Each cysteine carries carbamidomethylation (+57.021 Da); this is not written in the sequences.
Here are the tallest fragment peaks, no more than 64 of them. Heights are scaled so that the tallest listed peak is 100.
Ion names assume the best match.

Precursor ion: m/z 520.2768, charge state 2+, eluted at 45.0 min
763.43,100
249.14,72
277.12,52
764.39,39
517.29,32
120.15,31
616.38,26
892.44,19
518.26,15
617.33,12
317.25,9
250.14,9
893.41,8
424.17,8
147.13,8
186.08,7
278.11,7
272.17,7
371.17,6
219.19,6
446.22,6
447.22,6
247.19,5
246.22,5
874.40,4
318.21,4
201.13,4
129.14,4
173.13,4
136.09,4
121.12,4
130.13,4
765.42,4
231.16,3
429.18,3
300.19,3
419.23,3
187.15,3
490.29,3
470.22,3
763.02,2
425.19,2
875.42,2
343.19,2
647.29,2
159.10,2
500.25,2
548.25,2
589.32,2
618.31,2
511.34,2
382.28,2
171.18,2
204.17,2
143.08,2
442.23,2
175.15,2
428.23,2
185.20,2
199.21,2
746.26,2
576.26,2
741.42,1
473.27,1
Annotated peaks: 129.14 -> y1-H2O | 147.13 -> y1 | 246.22 -> y2 | 249.14 -> a2 | 277.12 -> b2 | 317.25 -> y3 | 424.17 -> b3 | 425.19 -> b3 isotope | 429.18 -> y4-NH3 | 446.22 -> y4 | 500.25 -> y5-NH3 | 517.29 -> y5 | 518.26 -> y5 isotope | 576.26 -> b5-H2O | 616.38 -> y6 | 617.33 -> y6 isotope | 763.43 -> y7 | 764.39 -> y7 isotope | 874.40 -> y8-H2O | 892.44 -> y8
First choice: FEFVAEAVK
Est. probability: 99%
Calculated mass: 1038.5386 Da
Precursor neutral mass: 1038.539 Da
Residues the ladder does not order: none

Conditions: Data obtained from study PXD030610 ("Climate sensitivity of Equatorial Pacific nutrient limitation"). Recorded for this sample: organism: marine plankton community; material: filtered near-surface seawater particles. The peptides result from digestion with trypsin. The measurements were made on Orbitrap Fusion. Fragment masses are of low resolution, good to about 0.5 m/z.